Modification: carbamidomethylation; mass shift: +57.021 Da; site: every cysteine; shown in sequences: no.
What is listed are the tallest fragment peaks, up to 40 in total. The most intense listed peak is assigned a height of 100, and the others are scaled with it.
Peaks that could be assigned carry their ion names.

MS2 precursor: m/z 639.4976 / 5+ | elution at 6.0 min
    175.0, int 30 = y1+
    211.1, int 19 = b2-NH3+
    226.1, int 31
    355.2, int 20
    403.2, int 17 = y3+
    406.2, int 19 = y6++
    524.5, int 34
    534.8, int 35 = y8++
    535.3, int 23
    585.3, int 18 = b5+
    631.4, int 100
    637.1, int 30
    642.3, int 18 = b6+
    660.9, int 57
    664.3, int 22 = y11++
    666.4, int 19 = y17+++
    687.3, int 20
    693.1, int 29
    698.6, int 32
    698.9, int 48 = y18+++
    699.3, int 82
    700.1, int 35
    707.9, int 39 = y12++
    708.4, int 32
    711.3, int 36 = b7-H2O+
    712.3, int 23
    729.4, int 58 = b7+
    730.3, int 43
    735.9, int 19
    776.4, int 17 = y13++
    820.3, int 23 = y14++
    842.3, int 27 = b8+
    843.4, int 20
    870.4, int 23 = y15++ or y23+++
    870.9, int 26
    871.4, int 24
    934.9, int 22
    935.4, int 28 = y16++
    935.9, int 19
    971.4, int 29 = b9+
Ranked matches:
1. ARPMEGSLEEPQETSHSGSDKEHRDVER [99%]
Modified residues: none; Chemical formula: C128H205N43O51S; Theoretical neutral mass: 3192.4490 Da; Error: +0.8 ppm; Order not shown by the fragments: A1-E5, E13-T14, G18-D20, K21-E22, H23-D25, V26-E27

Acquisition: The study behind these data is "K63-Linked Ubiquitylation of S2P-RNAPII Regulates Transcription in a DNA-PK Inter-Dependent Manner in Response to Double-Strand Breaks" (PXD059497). Organism of origin: Homo sapiens. Sample details: strain: U2OS; material: cell lysate immunoprecipitate; treatment: neocarzinostatin; time: 2 h; antibody: S2P-RNAPII; extract: immunoprecipitation, on-bead digestion. Proteins were cut into peptides with trypsin. Fragment spectra were generated by HCD and measured on Orbitrap Fusion Lumos. MS2 resolution: low (0.5 m/z tolerance).